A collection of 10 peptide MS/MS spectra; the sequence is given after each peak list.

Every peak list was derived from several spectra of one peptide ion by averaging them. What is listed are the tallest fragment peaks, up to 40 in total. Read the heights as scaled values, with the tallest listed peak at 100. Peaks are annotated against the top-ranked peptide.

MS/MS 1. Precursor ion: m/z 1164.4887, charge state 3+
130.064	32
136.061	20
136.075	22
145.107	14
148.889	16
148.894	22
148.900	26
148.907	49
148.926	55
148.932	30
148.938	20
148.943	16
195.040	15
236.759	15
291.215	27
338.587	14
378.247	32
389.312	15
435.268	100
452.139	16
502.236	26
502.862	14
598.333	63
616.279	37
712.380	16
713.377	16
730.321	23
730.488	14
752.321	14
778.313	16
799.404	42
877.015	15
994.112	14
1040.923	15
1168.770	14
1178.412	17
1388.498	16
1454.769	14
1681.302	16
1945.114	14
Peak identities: 291.215 -> y1 | 378.247 -> y2 | 435.268 -> y3 | 598.333 -> y4 | 712.380 -> y5 | 799.404 -> y6 | 502.236 -> b3 | 616.279 -> b4 | 730.321 -> b5 | 136.075 -> imm Y | 145.107 -> whole tag
Shortlist: {"(+144.10)-ENNNNNNDSTNNNSVYDYNM(+15.99)SNSNYGSK(+144.10)": "very likely"}

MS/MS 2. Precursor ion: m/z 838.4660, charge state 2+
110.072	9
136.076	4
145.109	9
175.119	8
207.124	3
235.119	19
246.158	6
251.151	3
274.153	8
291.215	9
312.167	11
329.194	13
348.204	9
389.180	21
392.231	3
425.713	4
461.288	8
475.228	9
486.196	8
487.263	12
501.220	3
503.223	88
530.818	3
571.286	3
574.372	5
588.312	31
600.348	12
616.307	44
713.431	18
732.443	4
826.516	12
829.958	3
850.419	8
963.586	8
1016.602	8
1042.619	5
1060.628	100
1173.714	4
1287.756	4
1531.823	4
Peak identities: 175.119 -> y1 | 329.194 -> y3 | 487.263 -> y5 | 600.348 -> y6 | 713.431 -> y7 | 826.516 -> y8 | 1060.628 -> y10 | 530.818 -> y10^2 | 1173.714 -> y11 | 1287.756 -> y12 | 274.153 -> b1 | 389.180 -> b2 | 503.223 -> b3 | 616.307 -> b4 | 850.419 -> b6 | 312.167 -> y3-NH3 | 1042.619 -> y10-H2O | 486.196 -> b3-NH3 | 246.158 -> a1 | 475.228 -> a3 | 588.312 -> a4 | 829.958 -> p-NH3^2 | 207.124 -> PH-CO internal | 235.119 -> PH internal | 251.151 -> HI internal | 348.204 -> IPH internal | 461.288 -> IPHI internal | 574.372 -> PHIII internal | 110.072 -> imm H | 145.109 -> whole tag
Shortlist: {"(+144.10)-EDNIPHIIIGTPGR": "near certain"}

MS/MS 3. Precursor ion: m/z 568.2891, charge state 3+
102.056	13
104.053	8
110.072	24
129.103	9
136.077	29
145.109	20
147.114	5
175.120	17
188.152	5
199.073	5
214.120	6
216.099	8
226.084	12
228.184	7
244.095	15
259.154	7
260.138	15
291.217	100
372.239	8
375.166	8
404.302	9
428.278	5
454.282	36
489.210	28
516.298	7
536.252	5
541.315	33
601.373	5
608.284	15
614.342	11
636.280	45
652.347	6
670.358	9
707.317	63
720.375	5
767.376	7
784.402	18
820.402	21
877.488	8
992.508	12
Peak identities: 291.217 -> y1 | 454.282 -> y2 | 541.315 -> y3 | 670.358 -> y4 | 784.402 -> y5 | 260.138 -> b1 | 375.166 -> b2 | 489.210 -> b3 | 636.280 -> b4 | 707.317 -> b5 | 820.402 -> b6 | 652.347 -> y4-H2O | 767.376 -> y5-NH3 | 608.284 -> a4 | 214.120 -> VN internal | 216.099 -> NE-CO internal | 226.084 -> NE-H2O internal | 244.095 -> NE internal | 102.056 -> imm E | 136.077 -> imm Y | 145.109 -> whole tag
Shortlist: {"(+144.10)-DDNFALVNESYK(+144.10)": "near certain"}

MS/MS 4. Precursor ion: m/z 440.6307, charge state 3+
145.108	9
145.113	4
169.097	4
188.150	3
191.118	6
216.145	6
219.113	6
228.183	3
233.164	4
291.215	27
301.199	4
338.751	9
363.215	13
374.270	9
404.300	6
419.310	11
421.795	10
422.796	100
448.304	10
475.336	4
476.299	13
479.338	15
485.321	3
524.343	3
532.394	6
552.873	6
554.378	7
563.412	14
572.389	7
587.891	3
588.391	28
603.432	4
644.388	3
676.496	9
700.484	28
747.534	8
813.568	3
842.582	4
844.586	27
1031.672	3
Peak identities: 291.215 -> y1 | 563.412 -> y2 | 676.496 -> y3 | 338.751 -> y3^2 | 747.534 -> y4 | 374.270 -> y4^2 | 844.586 -> y5 | 422.796 -> y5^2 | 479.338 -> y6^2 | 552.873 -> y7^2 | 216.145 -> b1 | 363.215 -> b2 | 476.299 -> b3 | 644.388 -> b5 | 188.150 -> a1 | 448.304 -> a3 | 169.097 -> PA internal | 554.378 -> PALK(+144.10) internal | 145.108 -> whole tag
Shortlist: {"(+144.10)-AFLPALK(+144.10)K(+144.10)": "near certain"}

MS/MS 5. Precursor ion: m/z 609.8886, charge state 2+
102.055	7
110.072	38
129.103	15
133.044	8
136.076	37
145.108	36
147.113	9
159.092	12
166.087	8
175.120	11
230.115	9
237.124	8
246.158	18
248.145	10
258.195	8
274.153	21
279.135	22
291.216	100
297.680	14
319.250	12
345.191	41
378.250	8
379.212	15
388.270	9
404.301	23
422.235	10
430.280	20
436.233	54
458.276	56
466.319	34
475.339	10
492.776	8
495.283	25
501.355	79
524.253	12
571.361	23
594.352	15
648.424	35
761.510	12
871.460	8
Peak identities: 291.216 -> y1 | 404.301 -> y2 | 501.355 -> y3 | 648.424 -> y4 | 761.510 -> y5 | 274.153 -> b1 | 345.191 -> b2 | 458.276 -> b3 | 571.361 -> b4 | 246.158 -> a1 | 430.280 -> a3 | 102.055 -> imm E | 145.108 -> whole tag
Shortlist: {"(+144.10)-EAIIFPLK(+144.10)": "near certain"}

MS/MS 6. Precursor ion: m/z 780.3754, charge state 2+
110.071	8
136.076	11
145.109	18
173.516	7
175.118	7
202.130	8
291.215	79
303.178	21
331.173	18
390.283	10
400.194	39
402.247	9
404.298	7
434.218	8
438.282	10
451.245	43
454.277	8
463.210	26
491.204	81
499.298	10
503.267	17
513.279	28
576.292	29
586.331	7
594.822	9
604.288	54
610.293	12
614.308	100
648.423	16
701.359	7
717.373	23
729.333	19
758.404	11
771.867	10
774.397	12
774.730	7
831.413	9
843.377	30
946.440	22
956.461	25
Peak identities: 291.215 -> y1 | 451.245 -> y2 | 614.308 -> y3 | 729.333 -> y4 | 843.377 -> y5 | 956.461 -> y6 | 202.130 -> b1 | 331.173 -> b2 | 491.204 -> b3 | 604.288 -> b4 | 717.373 -> b5 | 831.413 -> b6 | 946.440 -> b7 | 434.218 -> y2-NH3 | 303.178 -> a2 | 463.210 -> a3 | 576.292 -> a4 | 771.867 -> p-NH3^2 | 136.076 -> imm Y | 145.109 -> whole tag
Shortlist: {"(+144.10)-GEC(+57.02)ILNDYC(+57.02)K(+144.10)": "near certain"}

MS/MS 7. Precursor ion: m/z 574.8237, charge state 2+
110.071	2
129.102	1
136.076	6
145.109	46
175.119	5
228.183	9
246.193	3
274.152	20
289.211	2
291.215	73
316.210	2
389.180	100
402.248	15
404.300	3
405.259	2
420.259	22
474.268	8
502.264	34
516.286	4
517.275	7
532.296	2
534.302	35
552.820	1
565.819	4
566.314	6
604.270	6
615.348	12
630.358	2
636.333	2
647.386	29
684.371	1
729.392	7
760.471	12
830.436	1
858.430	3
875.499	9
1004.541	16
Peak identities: 291.215 -> y1 | 420.259 -> y2 | 534.302 -> y3 | 647.386 -> y4 | 760.471 -> y5 | 875.499 -> y6 | 274.152 -> b1 | 389.180 -> b2 | 502.264 -> b3 | 615.348 -> b4 | 729.392 -> b5 | 858.430 -> b6 | 402.248 -> y2-H2O | 516.286 -> y3-H2O | 517.275 -> y3-NH3 | 630.358 -> y4-NH3 | 474.268 -> a3 | 830.436 -> a6 | 565.819 -> p-H2O^2 | 566.314 -> p-NH3^2 | 145.109 -> whole tag
Shortlist: {"(+144.10)-EDILNEK(+144.10)": "near certain"}

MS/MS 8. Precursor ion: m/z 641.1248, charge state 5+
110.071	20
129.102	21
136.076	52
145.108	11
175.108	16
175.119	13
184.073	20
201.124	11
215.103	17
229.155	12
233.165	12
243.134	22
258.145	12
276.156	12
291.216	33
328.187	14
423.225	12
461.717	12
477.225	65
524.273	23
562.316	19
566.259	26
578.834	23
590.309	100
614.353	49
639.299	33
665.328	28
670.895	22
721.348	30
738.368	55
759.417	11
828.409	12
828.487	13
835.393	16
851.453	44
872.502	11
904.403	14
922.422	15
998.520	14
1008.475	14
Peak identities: 175.119 -> y1 | 828.487 -> y5 | 578.834 -> y8^2 | 614.353 -> y9^2 | 670.895 -> y10^2 | 566.259 -> b3 | 665.328 -> b4 | 1008.475 -> b7 | 136.076 -> imm Y | 145.108 -> whole tag
Shortlist: {"(+144.10)-EYEVTNQLLC(+57.02)GSC(+57.02)YIASQLYAFK(+144.10)R": "very likely"}

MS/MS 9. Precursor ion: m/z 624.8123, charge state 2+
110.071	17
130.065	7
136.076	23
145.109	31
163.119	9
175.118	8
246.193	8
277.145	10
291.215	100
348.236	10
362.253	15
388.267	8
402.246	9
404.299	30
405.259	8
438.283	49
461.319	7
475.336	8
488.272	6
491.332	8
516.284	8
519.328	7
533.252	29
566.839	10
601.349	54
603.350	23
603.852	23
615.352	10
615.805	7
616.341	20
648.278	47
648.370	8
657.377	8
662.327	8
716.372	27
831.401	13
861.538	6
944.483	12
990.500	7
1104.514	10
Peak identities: 291.215 -> y1 | 438.283 -> y2 | 601.349 -> y3 | 716.372 -> y4 | 831.401 -> y5 | 944.483 -> y6 | 533.252 -> b3 | 648.278 -> b4 | 277.145 -> a1 | 615.805 -> p-H2O^2 | 136.076 -> imm Y | 145.109 -> whole tag
Shortlist: {"(+144.10)-C(+57.02)LDDYFK(+144.10)": "near certain"}

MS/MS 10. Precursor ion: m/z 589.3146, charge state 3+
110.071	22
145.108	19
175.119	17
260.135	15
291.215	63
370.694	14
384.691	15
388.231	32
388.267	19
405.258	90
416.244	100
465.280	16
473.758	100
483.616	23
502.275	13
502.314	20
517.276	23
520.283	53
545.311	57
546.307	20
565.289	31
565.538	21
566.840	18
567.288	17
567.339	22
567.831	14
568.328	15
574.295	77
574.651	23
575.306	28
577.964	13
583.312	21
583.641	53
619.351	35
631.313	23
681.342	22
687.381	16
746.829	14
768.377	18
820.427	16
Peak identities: 291.215 -> y1 | 405.258 -> y2 | 520.283 -> y3 | 619.351 -> y4 | 820.427 -> y6 | 260.135 -> b1 | 416.244 -> b5^2 | 473.758 -> b6^2 | 517.276 -> b7^2 | 574.295 -> b8^2 | 681.342 -> b10^2 | 388.231 -> y2-NH3 | 502.275 -> y3-H2O | 565.289 -> b8-H2O^2 | 583.312 -> p-H2O^3 | 583.641 -> p-NH3^3 | 145.108 -> whole tag
Shortlist: {"(+144.10)-DIK(+144.10)ADDSNVDNK(+144.10)": "near certain"}

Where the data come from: This sample is of Plasmodium falciparum origin. Method used for fragmentation: HCD.